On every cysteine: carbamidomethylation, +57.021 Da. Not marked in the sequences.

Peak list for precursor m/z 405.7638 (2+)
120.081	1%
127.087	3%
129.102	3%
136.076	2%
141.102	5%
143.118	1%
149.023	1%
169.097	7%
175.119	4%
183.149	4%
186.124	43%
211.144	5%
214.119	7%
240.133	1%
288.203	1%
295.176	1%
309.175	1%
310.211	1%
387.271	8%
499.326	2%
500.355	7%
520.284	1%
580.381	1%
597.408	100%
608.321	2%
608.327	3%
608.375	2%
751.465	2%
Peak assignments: 597.408 (y5), 186.124 (a2), 387.271 (y3), 500.355 (y4), 214.119 (b2), 211.144 (internal PL), 175.119 (y1), 183.149 (internal PL-28), 310.211 (internal VPL), 580.381 (y5-17), 288.203 (y2)
Top candidate: NVPLVIR, almost certain
Modified residues: none | Mass error: +0.9 ppm | Share of listed intensity explained: 83% | Cleavages seen: 5 of 6 | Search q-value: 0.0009 | Protein match: Protocadherin Fat 1 (FAT1, Q14517) | Protein positions: 1789-1795 | Neutral mass: 809.513 Da

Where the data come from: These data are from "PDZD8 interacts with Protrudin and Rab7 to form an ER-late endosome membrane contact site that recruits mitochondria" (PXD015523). The origin of the sample is Homo sapiens. Sample details: strain: HCT116; material: cells; treatment: DSP crosslinking; extract: immunoprecipitation, on-bead tryptic digest. Proteolysis: trypsin. What were the spectra measured on? Q Exactive Plus. Processing: isotope clusters collapsed and converted to charge 1; other peaks left as measured.